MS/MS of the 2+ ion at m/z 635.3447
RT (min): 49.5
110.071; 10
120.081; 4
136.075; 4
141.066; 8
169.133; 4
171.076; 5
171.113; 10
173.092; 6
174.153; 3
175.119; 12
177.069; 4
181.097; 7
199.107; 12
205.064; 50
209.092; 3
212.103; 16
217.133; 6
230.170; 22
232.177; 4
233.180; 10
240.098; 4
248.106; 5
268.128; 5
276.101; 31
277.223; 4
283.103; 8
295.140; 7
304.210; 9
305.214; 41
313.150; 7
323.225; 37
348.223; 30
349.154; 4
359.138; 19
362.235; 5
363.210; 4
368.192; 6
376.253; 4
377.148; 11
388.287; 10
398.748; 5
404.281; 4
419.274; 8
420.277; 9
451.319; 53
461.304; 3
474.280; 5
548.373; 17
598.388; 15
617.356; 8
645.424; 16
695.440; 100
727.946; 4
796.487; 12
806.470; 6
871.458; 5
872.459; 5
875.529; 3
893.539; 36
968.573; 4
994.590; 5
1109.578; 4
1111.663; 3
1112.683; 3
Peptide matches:
* M(ox)GATPTPFK(tmtpro), 99%
Modifications: oxidation on M1 and a TMTpro tag on K9
Chemical formula: C51[13C]7H93N11[15N]2O16S
Theoretical neutral mass: 1268.6759 Da
Matched intensity: 59%
Backbone bonds with an ion: 7 of 8
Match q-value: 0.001
Protein match: Tight junction protein 2 (TJP2, Q9UDY2)
Organism: Homo sapiens
Ion assignments:
F immonium 120.081
b2-CH4SO+ 141.066
internal TP-CO 171.113
internal AT 173.092
a2+ 177.069
internal TP-H2O 181.097
internal TP 199.107
b2+ 205.064
b3-CH4SO+ 212.103
a3+ 248.106
b3+ 276.101
whole tag 305.214
b4-CH4SO+ 313.150
a4+ 349.154
b4-H2O+ 359.138
b4+ 377.148
y4++ 398.748
y1+ 451.319
y2+ 598.388
y3+ 695.440
y4+ 796.487
y5-H2O+ 875.529
y5+ 893.539
y6+ 994.590

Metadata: Species: Homo sapiens. The proteins underwent trypsin digestion. For these measurements the instrument was Orbitrap Exploris 480 and fragmentation was done by HCD.